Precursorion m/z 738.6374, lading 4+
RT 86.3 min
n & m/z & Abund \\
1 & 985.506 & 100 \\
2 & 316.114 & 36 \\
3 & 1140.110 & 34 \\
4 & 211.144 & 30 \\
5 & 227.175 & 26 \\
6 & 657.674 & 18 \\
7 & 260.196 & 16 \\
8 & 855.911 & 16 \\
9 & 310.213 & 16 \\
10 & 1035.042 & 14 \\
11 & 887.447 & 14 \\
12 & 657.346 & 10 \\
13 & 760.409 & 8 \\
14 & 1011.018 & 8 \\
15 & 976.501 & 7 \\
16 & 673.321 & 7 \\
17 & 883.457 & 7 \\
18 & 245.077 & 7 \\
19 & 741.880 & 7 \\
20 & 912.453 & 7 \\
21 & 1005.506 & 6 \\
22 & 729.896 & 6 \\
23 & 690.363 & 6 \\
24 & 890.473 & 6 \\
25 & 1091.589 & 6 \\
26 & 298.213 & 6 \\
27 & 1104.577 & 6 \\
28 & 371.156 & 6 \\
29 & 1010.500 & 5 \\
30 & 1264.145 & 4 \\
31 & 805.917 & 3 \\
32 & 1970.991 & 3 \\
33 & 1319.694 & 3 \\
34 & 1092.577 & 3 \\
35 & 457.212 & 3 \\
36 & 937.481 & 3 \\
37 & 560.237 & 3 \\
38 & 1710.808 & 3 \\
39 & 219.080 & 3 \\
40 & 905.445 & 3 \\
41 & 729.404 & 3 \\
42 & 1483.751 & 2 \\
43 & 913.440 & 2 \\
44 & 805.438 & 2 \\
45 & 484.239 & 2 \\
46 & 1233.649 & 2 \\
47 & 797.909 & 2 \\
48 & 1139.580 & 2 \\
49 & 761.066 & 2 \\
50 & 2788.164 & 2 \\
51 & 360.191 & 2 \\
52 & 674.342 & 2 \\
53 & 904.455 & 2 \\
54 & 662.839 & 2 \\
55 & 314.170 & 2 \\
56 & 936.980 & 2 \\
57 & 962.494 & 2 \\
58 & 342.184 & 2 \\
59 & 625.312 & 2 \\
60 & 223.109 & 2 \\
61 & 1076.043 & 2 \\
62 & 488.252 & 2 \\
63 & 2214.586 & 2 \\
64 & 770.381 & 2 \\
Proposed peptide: ILAEDMPLVPVYQYSKVDMIRDDIK, probability 0.99
Modifications: none | Theoretical neutral mass: 2950.5184 Da | Precursor mass error: +0.7 ppm | Intensity explained: 76% | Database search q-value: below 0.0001 | Measured neutral mass: 2950.520 Da | Order taken from the database: E4-M6, S15-K16, M19-D23, I24-K25
Peaks accounted for: 211.14 -> internal PL, 227.18 -> b2, 245.08 -> internal ED, 260.20 -> y2, 298.21 -> b3, 310.21 -> internal PLV, 314.17 -> internal LAE, 316.11 -> internal AED, 342.18 -> internal MPL, 360.19 -> internal PVY, 457.21 -> internal DMPL, 488.25 -> internal PVYQ, 657.35 -> y16^3, 673.32 -> b6, 690.36 -> y17^3, 741.88 -> y12^2, 760.41 -> y19^3, 770.38 -> b7, 805.92 -> y13^2, 883.46 -> b8, 887.45 -> y14^2, 890.47 -> y7, 936.98 -> y15^2, 937.48 -> y15^2+i, 976.50 -> y16-H2O^2, 985.51 -> y16^2, 1005.51 -> y8, 1035.04 -> y17^2, 1091.59 -> y18^2, 1104.58 -> y9, 1140.11 -> y19^2, 1319.69 -> y11

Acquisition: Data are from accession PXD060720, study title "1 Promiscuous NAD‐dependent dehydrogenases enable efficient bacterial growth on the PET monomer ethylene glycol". The analysed material came from Paracoccus denitrificans SD1. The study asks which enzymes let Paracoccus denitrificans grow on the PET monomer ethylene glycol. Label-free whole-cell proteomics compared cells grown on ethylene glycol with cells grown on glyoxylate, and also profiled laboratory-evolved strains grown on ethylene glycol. Proteins were cut into peptides with trypsin. Spectra were recorded on Orbitrap Exploris 480 using HCD fragmentation.